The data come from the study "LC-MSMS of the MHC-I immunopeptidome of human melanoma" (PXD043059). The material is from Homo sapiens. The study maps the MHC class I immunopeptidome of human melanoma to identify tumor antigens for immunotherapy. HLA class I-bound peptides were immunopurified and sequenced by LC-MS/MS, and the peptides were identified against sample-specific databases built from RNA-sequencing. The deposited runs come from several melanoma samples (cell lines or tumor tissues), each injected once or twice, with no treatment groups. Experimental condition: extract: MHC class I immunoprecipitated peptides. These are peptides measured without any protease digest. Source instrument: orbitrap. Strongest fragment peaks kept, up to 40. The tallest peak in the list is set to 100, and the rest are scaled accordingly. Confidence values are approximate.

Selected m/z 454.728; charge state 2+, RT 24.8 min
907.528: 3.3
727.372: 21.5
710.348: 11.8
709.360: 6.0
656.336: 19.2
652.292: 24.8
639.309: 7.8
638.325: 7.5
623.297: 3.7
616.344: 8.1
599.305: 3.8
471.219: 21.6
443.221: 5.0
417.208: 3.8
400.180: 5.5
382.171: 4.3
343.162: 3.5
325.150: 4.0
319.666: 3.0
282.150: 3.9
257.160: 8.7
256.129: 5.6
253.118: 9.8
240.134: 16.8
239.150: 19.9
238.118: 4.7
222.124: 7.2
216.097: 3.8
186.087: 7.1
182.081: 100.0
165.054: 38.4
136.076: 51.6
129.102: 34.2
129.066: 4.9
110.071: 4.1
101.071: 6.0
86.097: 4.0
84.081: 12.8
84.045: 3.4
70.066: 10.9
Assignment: KQPGTSGAY
Est. probability: 99%
Alternative assignments: n/a
PTMs: none; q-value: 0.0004; From protein: Mediator of RNA polymerase II transcription subunit 14 (MED14, O60244); Position in protein: 1011-1019
Peak identities:
182.081  y1
253.118  y2
652.292  y7
257.160  b2
656.336  b7
727.372  b8
239.150  b2-H2O
240.134  b2-NH3
638.325  b7-H2O
639.309  b7-NH3
319.666  b7-H2O(2+)
709.360  b8-H2O
710.348  b8-NH3
129.066  internal GA
216.097  internal SGA
238.118  internal PGT-H2O
256.129  internal PGT
343.162  internal PGTS
400.180  internal PGTSG
471.219  internal PGTSGA
70.066  P immonium
84.045  Q-NH3 immonium
84.081  K-NH3 immonium
101.071  Q immonium
136.076  Y immonium